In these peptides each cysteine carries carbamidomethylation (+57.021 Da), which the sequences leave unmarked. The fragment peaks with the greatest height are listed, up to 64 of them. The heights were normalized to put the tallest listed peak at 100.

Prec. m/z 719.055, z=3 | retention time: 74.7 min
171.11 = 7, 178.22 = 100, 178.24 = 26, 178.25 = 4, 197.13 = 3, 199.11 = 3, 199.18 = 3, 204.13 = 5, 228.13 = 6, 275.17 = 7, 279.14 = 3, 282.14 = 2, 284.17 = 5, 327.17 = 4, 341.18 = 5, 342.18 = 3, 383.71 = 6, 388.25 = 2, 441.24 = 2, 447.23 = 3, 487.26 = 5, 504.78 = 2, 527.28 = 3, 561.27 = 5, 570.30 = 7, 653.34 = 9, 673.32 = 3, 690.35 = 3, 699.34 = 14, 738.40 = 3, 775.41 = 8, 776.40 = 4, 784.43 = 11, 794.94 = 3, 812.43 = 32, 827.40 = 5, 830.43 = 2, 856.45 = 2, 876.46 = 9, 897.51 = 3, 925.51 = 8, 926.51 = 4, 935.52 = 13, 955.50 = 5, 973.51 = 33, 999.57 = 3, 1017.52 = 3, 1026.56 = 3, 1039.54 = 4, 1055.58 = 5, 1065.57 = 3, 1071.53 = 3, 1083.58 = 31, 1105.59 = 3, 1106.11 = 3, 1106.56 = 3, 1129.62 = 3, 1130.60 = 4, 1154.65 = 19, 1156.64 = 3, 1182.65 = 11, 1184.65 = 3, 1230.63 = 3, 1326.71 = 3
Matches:
* RALNDT[+27.9949]IITGVPTTINYHK [0.80]
* another sequence or form [0.20]
Precursor neutral mass: 2154.143 Da
Ions assigned: 284.17 -> y2, 447.23 -> y3, 561.27 -> y4, 775.41 -> y6, 876.46 -> y7, 973.51 -> y8, 487.26 -> y8(2+), 1230.63 -> y11, 570.30 -> b5, 699.34 -> b6, 812.43 -> b7, 925.51 -> b8, 1026.56 -> b9, 1083.58 -> b10, 1182.65 -> b11, 955.50 -> y8-18, 1326.71 -> y12-17, 784.43 -> y14-18(2+), 1065.57 -> b10-18, 897.51 -> a8, 1055.58 -> a10, 1154.65 -> a11, 171.11 -> int PT-28, 197.13 -> int VP, 199.11 -> int PT, 228.13 -> int LN, 527.28 -> int PTTIN, 690.35 -> int PTTINY

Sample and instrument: The biological material was derived from Arabidopsis thaliana. Sample details: strain: Col-0; method: IP-MS, 140 min gradient, Orbitrap. The proteins were cleaved with trypsin. Fragmentation was carried out by HCD.